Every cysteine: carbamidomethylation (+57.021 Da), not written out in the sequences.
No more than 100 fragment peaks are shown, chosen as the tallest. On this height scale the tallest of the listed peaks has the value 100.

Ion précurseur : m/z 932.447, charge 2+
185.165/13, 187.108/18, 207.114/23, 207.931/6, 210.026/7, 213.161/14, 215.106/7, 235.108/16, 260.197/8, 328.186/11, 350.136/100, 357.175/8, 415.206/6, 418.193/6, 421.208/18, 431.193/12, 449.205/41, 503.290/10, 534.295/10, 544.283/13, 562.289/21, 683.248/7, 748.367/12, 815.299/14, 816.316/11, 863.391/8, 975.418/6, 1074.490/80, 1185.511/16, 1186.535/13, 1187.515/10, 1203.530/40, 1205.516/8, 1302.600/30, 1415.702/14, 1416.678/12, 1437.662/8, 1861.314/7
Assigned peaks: 260.197: y2 +IK; 503.290: y4 +QD; 748.367: y6 +NM; 863.391: y7 +D; 1074.490: y9 +PN; 1203.530: y10 +E; 1302.600: y11 +V; 1415.702: y12 +L; 235.108: b2 +SF; 350.136: b3 +D; 449.205: b4 +V; 562.289: b5 +L; 1185.511: y10-H2O; 431.193: b4-H2O; 544.283: b5-H2O; 207.114: a2; 421.208: a4; 534.295: a5; 185.165: int(VL-CO); 213.161: int(VL); 328.186: int(DVL); 357.175: int(QDI)
Leading candidate: SFDVLVEPNDNMQDIK
Confidence: 99%
Modified residues: none; Chemical formula: C80H126N20O29S; Monoisotopic mass: 1862.8720 Da; Neutral mass: 1862.879 Da; Peptide ends: one end was not made by the enzyme; Order not shown by the fragments: S1-F2, P8-N9, N11-M12, Q13-D14, I15-K16

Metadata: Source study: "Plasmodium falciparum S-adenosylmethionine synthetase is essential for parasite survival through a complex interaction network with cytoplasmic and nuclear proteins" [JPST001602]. Recorded for this sample: organism: Plasmodium falciparum; strain: NF54; extract: streptavidin pull-down of biotinylated proteins; method: nanoLC-MS/MS Orbitrap Exploris 480 DDA positive mode. Cleavage enzyme: trypsin. Peptide fragmentation: HCD.